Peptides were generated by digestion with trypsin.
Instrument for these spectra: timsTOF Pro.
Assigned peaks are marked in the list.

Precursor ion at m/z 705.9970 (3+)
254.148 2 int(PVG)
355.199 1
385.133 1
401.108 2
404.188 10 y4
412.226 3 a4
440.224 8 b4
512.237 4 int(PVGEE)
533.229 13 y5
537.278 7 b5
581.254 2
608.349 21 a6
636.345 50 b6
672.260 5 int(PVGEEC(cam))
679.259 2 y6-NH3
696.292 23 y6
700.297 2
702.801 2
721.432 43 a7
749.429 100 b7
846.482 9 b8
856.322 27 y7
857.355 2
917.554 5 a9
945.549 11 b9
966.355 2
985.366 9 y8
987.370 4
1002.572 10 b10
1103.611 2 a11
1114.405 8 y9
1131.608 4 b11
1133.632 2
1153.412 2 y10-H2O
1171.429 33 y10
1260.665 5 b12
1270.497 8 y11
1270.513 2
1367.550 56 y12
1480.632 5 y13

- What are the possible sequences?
    RPGEPVIPVGEEC(cam)YEGDGR - 99%

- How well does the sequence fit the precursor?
  The calculated value is m/z 705.9970, and the resulting error is 0.0 ppm.

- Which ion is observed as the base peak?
  Assignment for m/z 749.429: b7, i.e. the first 7 residues (RPGEPVI), charge 1+.